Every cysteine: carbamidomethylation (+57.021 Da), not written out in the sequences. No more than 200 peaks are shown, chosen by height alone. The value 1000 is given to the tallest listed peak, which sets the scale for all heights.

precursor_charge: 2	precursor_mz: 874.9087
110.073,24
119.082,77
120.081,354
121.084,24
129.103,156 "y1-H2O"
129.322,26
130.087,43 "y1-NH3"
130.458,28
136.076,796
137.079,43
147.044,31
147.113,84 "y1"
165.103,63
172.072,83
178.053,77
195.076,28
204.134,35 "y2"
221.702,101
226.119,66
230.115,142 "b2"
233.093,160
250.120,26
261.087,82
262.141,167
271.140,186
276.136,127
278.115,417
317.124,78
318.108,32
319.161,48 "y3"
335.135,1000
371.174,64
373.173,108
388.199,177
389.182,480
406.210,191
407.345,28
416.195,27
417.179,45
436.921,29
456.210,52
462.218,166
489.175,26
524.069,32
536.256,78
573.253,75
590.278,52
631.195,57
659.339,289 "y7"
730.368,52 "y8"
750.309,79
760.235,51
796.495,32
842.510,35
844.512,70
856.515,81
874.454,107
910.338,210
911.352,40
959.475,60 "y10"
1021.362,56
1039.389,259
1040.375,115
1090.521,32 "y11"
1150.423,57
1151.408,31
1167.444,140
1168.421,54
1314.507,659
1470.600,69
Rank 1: TQSAGDVMTQAPGSVDGK
Reliability: high
Chemical formula: C70H117N21O29S
Bonds covered: 8 of 17
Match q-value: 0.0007
Measured neutral mass: 1747.803 Da
Order taken from the database: T1-Q2, S3-V7, T9-Q10, P12-V15

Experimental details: Enzyme: trypsin. Acquisition instrument: Orbitrap Fusion. Charge deconvolution was applied to those fragments whose charge was readable.